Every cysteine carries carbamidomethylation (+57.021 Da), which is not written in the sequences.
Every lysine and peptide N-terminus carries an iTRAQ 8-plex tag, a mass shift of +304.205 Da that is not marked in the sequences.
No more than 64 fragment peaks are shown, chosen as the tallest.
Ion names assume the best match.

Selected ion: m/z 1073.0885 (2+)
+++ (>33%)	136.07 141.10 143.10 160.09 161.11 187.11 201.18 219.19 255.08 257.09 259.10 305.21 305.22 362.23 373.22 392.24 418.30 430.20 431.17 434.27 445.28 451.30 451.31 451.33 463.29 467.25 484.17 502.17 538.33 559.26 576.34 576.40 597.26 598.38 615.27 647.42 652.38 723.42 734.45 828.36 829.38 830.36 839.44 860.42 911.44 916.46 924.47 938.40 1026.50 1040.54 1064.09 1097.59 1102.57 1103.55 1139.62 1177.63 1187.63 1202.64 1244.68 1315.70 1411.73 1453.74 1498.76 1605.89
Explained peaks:
- 451.31: y1 +K
- 598.38: y2 +F
- 1177.63: y7
- 1411.73: y9 +SF
- 1498.76: y10 +S
- 392.24: b1 +S
- 463.29: b2 +A
- 734.45: b5 +LAS
- 1097.59: b8 +SFE
- 445.28: b2-H2O
- 1064.09: parent-H2O^2
- 305.21: intact tag
Possible sequences:
* SALASSFETTFTFK - 99%
Elemental formula: C85[13C]14H153N21[15N]2O29 | Theoretical neutral mass: 2144.1615 Da | Cleavages seen: 8 of 13 | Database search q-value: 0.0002 | Neutral mass: 2144.162 Da | Residues the ladder does not order: L3-A4, S6-F7, T9-T12

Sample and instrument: The analysed material came from Arachis hypogaea. Conditions of this sample: run type: fraction series; material: shell; extract: high-pH reversed-phase peptide fraction; itraq channels: mixed treatment conditions. Proteins were proteolysed with trypsin. The measurements were made on TripleTOF 5600.